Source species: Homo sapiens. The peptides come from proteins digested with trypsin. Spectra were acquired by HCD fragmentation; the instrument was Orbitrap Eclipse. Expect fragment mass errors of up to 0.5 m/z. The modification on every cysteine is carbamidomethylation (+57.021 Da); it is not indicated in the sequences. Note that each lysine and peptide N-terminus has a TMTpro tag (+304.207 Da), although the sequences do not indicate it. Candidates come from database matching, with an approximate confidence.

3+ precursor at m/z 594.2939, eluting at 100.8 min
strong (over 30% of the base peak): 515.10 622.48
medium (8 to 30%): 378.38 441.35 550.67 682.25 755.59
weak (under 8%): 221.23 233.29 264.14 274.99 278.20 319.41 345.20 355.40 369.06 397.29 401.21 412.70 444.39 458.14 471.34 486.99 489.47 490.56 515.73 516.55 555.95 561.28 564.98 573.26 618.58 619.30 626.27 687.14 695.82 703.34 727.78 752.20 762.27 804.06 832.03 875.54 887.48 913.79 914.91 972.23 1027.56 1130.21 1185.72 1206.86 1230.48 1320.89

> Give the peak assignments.
278.20: y2
703.34: y12 2+
489.47: b2
618.58: b3
755.59: b4
378.38: b4 2+
486.99: b6 2+
515.10: b7 2+
564.98: b8 2+
622.48: b9 2+
695.82: b10 2+
471.34: b2-H2O
490.56: b2 isotope

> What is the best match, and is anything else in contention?
ALEHCGGVDFLVC, probability 99%

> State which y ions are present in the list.
y2 and y12.

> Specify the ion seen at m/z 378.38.
mz=378.38; ion=b4 2+; description=the first 4 residues (ALEH), charge 2+